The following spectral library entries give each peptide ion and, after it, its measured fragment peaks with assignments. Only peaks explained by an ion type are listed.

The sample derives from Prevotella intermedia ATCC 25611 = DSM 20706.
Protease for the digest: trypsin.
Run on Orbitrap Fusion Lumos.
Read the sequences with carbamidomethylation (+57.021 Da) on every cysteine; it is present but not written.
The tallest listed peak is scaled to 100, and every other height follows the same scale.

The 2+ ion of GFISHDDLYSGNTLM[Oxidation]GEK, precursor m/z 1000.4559
mz: 968.459, int: 100 prec-CH4SO²⁺ / mz: 1051.508, int: 88 y10-CH4SO / mz: 333.177, int: 80 y3 / mz: 888.443, int: 80 y9-CH4SO / mz: 416.215, int: 77 y4-CH4SO / mz: 1394.643, int: 76 y13-CH4SO / mz: 772.327, int: 70 b7 / mz: 885.411, int: 69 b8 / mz: 952.440, int: 64 y9 / mz: 1115.504, int: 63 y10 /
mz: 657.301, int: 62 b6 / mz: 480.213, int: 60 y4 / mz: 1048.476, int: 54 b9 / mz: 225.098, int: 48 int(SH) / mz: 455.153, int: 47 int(SHDD) / mz: 1279.615, int: 46 y12-CH4SO / mz: 110.071, int: 44 immonium H / mz: 766.357, int: 44 y14-CH4SO²⁺ / mz: 205.097, int: 41 b2 / mz: 340.126, int: 41 int(SHD) /
mz: 147.113, int: 40 y1 / mz: 801.409, int: 38 y8-CH4SO / mz: 1164.590, int: 38 y11-CH4SO / mz: 1343.614, int: 38 y12 / mz: 1458.645, int: 37 y13 / mz: 253.093, int: 36 int(HD) / mz: 129.102, int: 32 y1-H2O / mz: 318.182, int: 30 b3 / mz: 798.356, int: 29 y14²⁺ / mz: 481.208, int: 27 int(HDDL) /
mz: 1407.616, int: 27 b13 / mz: 529.299, int: 26 y5-CH4SO / mz: 593.297, int: 26 y5
Confidence: 99%

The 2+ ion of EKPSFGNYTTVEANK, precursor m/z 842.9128
mz: 129.102, int: 100 y1-H2O / mz: 714.344, int: 86 y13²⁺ / mz: 240.134, int: 76 b2-H2O / mz: 1427.679, int: 59 y13 / mz: 1096.520, int: 46 y10 / mz: 332.193, int: 33 y3 / mz: 1243.592, int: 30 y11 / mz: 1330.627, int: 26 y12 / mz: 461.236, int: 25 y4 / mz: 778.388, int: 23 y14²⁺ /
mz: 762.399, int: 21 y7 / mz: 261.156, int: 19 y2 / mz: 147.113, int: 18 y1 / mz: 666.289, int: 17 int(PSFGNY) / mz: 661.354, int: 17 y6 / mz: 925.466, int: 17 y8 / mz: 560.304, int: 11 y5 / mz: 157.097, int: 9 int(PS-CO) / mz: 185.092, int: 9 int(PS) / mz: 120.081, int: 8 immonium F /
mz: 130.086, int: 7 y1-NH3
Confidence: 99%

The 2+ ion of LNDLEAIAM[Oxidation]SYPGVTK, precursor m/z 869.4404
mz: 501.304, int: 100 y5 / mz: 343.162, int: 82 b3 / mz: 969.472, int: 53 y9 / mz: 905.474, int: 34 y9-CH4SO / mz: 248.161, int: 33 y2 / mz: 1153.591, int: 22 y11 / mz: 751.397, int: 19 y7 / mz: 228.134, int: 18 b2 / mz: 664.368, int: 15 y6 / mz: 1282.637, int: 14 y12 /
mz: 326.134, int: 13 b3-NH3 / mz: 358.159, int: 12 int(DLE) / mz: 1082.555, int: 12 y10 / mz: 898.439, int: 12 y8 / mz: 656.326, int: 11 b6 / mz: 834.431, int: 10 y8-CH4SO / mz: 483.295, int: 10 y5-H2O / mz: 1218.640, int: 9 y12-CH4SO / mz: 472.205, int: 9 int(NDLE) / mz: 314.172, int: 8 int(LEA) /
mz: 254.150, int: 8 int(PGV) / mz: 429.199, int: 8 int(DLEA) / mz: 147.113, int: 8 y1 / mz: 229.119, int: 7 int(DL)
Confidence: 99%

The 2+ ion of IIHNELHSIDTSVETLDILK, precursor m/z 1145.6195
mz: 607.320, int: 100 b5 / mz: 364.235, int: 66 b3 / mz: 720.404, int: 64 b6 / mz: 959.482, int: 58 b17²⁺ / mz: 1570.831, int: 58 y14 / mz: 1433.772, int: 55 y13 / mz: 260.197, int: 55 y2 / mz: 671.842, int: 49 b12-H2O²⁺ / mz: 488.308, int: 49 y4 / mz: 836.422, int: 49 b15-H2O²⁺ /
mz: 494.236, int: 48 int(IHNE) / mz: 857.462, int: 46 b7 / mz: 794.901, int: 42 b14²⁺ / mz: 110.071, int: 41 immonium H / mz: 147.113, int: 40 y1 / mz: 1172.604, int: 37 b10 / mz: 1032.535, int: 36 y18²⁺ / mz: 373.281, int: 35 y3 / mz: 944.497, int: 34 b8 / mz: 1118.630, int: 33 y10 /
mz: 1917.956, int: 31 b17 / mz: 1057.571, int: 29 b9 / mz: 721.381, int: 28 b13-H2O²⁺ / mz: 252.109, int: 27 int(HN) / mz: 129.102, int: 27 y1-H2O / mz: 381.152, int: 25 int(HNE) / mz: 831.484, int: 24 y7 / mz: 1137.110, int: 24 prec-NH3²⁺
Confidence: 99%